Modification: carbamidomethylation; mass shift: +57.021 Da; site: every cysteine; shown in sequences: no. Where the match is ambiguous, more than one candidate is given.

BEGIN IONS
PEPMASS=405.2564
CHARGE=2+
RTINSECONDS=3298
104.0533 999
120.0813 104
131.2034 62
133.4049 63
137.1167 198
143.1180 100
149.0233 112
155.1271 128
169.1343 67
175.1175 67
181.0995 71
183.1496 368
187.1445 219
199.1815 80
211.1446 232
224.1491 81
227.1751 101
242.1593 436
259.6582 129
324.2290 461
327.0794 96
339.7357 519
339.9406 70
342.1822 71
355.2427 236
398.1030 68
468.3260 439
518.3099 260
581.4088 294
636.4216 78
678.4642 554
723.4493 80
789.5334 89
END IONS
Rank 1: MPILISK(+8) (confidence 99%)
Molecular formula: C31[13C]6H68N6[15N]2O9S | Monoisotopic mass: 808.4972 Da | Mass error: +1.3 ppm | Matched intensity: 75% | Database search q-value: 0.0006 | Neutral mass: 808.498 Da | Order not shown by the fragments: none
Annotation:
104.05  imm. M
137.12  y1-H2O
155.13  y1
183.15  internal PI-CO
199.18  internal IL-CO
211.14  internal PI
224.15  y2-H2O
227.18  internal IL
242.16  y2
324.23  internal PIL
339.74  y6++
342.18  b3
355.24  y3
468.33  y4
581.41  y5
678.46  y6

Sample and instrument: The sample comes from Homo sapiens. The sample: strain: MKN-45; material: cells; health: stomach cancer; fraction: fraction 7. Protein cleavage by trypsin. Instrument = Q Exactive; fragmentation = HCD.